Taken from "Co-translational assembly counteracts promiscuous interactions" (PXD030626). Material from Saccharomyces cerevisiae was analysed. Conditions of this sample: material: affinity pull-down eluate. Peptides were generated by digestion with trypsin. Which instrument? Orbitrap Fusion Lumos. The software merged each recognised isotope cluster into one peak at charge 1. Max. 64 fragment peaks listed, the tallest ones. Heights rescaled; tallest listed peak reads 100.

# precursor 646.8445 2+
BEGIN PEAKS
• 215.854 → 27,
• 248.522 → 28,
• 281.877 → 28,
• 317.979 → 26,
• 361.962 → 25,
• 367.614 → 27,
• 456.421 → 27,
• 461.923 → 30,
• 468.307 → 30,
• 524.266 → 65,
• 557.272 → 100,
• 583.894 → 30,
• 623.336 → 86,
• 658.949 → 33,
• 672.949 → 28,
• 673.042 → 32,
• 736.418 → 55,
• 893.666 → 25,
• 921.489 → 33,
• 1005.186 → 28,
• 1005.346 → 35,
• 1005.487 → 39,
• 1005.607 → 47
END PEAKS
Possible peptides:
#1 [Gln->pyro-Glu]-QFLNALVMAFR: highly likely
Molecular formula: C61H93N15O14S
Precursor mass error: -0.2 ppm
Intensity explained: 35%
Cleavages seen: 3 of 10
Protein match: Periodic tryptophan protein 2 (PWP2, P25635)
Location: 734-744
Organism: Saccharomyces cerevisiae
Precursor neutral mass: 1291.674 Da
Peaks accounted for:
  557.272 b5
  623.336 y5
  524.266 y4
  736.418 y6